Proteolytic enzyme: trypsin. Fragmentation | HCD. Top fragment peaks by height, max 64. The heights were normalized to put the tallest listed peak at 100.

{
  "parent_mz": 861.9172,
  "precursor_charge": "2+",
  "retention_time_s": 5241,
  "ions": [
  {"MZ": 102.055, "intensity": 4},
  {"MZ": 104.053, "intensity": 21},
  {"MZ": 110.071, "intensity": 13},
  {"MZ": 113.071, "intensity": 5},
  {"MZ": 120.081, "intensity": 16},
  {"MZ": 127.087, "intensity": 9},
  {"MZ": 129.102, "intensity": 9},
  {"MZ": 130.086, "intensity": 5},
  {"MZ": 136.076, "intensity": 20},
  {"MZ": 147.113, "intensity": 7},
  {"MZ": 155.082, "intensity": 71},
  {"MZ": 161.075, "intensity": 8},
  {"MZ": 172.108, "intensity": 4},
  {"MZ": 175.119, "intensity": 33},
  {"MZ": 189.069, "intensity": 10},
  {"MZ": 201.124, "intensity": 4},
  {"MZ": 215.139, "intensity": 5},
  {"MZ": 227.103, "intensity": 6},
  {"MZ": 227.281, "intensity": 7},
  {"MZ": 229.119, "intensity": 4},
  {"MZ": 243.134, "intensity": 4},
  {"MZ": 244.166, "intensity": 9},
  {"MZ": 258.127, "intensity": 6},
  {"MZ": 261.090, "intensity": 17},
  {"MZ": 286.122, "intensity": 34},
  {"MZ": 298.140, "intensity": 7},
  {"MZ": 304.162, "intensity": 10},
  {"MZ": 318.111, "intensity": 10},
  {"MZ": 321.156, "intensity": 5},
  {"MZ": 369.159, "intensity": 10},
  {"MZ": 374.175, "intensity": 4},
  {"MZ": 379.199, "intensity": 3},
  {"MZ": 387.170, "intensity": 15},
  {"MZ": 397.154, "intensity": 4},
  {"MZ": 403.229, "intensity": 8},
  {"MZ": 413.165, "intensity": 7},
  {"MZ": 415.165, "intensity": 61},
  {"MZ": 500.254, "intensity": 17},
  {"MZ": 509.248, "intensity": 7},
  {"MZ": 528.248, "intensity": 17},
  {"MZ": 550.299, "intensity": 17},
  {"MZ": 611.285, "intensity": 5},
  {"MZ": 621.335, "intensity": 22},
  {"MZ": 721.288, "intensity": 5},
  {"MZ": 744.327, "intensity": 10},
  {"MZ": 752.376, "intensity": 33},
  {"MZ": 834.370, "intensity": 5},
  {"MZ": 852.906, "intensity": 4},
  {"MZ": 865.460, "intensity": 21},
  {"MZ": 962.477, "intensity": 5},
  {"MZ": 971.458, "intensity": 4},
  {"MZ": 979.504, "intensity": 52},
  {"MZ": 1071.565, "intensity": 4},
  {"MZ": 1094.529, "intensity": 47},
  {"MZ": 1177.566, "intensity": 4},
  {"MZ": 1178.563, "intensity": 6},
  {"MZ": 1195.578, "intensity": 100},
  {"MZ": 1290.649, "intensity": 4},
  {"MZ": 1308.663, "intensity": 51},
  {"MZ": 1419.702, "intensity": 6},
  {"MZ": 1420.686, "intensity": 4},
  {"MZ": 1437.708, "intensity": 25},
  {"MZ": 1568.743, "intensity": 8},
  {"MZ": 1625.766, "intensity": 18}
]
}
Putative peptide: PGMELTDNLMAFVER, 99%
Mods: none
Theoretical neutral mass: 1721.8117 Da
Explained intensity: 86%
Specificity: one end was not made by the enzyme
Order not fixed by the main ion series: none
Interpreted peaks: 175.119 -> y1, 304.162 -> y2, 403.229 -> y3, 550.299 -> y4, 621.335 -> y5, 752.376 -> y6, 865.460 -> y7, 979.504 -> y8, 1094.529 -> y9, 1195.578 -> y10, 1308.663 -> y11, 1437.708 -> y12, 1568.743 -> y13, 1625.766 -> y14, 155.082 -> b2, 286.122 -> b3, 415.165 -> b4, 528.248 -> b5, 744.327 -> b7, 971.458 -> b9, 962.477 -> y8-NH3, 1177.566 -> y10-H2O, 1290.649 -> y11-H2O, 1419.702 -> y12-H2O, 1420.686 -> y12-NH3, 397.154 -> b4-H2O, 611.285 -> b6-H2O, 127.087 -> a2, 258.127 -> a3, 387.170 -> a4, 500.254 -> a5, 852.906 -> p-H2O(2+), 161.075 -> internal GM-CO, 189.069 -> internal GM, 201.124 -> internal VE-CO, 215.139 -> internal LT, 229.119 -> internal VE, 243.134 -> internal EL, 261.090 -> internal ME, 318.111 -> internal GME, 374.175 -> internal MEL, 102.055 -> immonium E, 104.053 -> immonium M, 120.081 -> immonium F, 1178.563 -> y10-H2O iso1